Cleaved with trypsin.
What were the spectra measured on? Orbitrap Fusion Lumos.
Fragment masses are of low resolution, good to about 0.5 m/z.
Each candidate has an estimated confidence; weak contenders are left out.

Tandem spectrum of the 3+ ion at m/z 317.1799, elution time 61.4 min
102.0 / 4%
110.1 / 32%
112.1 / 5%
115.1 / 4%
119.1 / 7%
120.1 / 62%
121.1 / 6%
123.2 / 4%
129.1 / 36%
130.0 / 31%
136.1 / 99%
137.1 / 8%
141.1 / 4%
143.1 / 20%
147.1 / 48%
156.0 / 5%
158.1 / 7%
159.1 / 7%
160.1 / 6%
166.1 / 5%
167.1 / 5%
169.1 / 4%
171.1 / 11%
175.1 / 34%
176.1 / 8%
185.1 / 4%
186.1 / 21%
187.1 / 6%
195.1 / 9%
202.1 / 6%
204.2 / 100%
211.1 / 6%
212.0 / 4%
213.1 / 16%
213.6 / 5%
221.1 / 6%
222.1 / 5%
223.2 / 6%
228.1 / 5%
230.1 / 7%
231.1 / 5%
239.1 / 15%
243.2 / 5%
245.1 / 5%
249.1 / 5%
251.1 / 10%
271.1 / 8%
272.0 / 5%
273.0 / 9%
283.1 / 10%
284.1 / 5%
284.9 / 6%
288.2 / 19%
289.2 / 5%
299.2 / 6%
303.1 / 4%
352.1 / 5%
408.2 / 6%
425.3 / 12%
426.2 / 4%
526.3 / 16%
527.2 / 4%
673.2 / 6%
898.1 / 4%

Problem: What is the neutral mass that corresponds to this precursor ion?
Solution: The m/z less the proton mass (1.00728), all multiplied by 3, is 948.518 Da.

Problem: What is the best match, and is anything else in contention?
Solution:
#1 IYFTHLR 0.98

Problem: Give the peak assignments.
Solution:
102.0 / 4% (?)
110.1 / 32% (immonium H)
112.1 / 5% (?)
115.1 / 4% (?)
119.1 / 7% (?)
120.1 / 62% (immonium F)
121.1 / 6% (?)
123.2 / 4% (?)
129.1 / 36% (?)
130.0 / 31% (?)
136.1 / 99% (immonium Y)
137.1 / 8% (?)
141.1 / 4% (?)
143.1 / 20% (?)
147.1 / 48% (?)
156.0 / 5% (?)
158.1 / 7% (?)
159.1 / 7% (?)
160.1 / 6% (?)
166.1 / 5% (?)
167.1 / 5% (?)
169.1 / 4% (?)
171.1 / 11% (?)
175.1 / 34% (y1)
176.1 / 8% (?)
185.1 / 4% (?)
186.1 / 21% (?)
187.1 / 6% (?)
195.1 / 9% (?)
202.1 / 6% (?)
204.2 / 100% (?)
211.1 / 6% (?)
212.0 / 4% (?)
213.1 / 16% (y3 2+ or b3 2+)
213.6 / 5% (?)
221.1 / 6% (?)
222.1 / 5% (?)
223.2 / 6% (?)
228.1 / 5% (?)
230.1 / 7% (?)
231.1 / 5% (?)
239.1 / 15% (?)
243.2 / 5% (?)
245.1 / 5% (?)
249.1 / 5% (a2)
251.1 / 10% (?)
271.1 / 8% (?)
272.0 / 5% (?)
273.0 / 9% (?)
283.1 / 10% (?)
284.1 / 5% (?)
284.9 / 6% (?)
288.2 / 19% (y2)
289.2 / 5% (?)
299.2 / 6% (?)
303.1 / 4% (?)
352.1 / 5% (?)
408.2 / 6% (?)
425.3 / 12% (y3)
426.2 / 4% (y3 iso1)
526.3 / 16% (y4)
527.2 / 4% (y4 iso1)
673.2 / 6% (y5)
898.1 / 4% (?)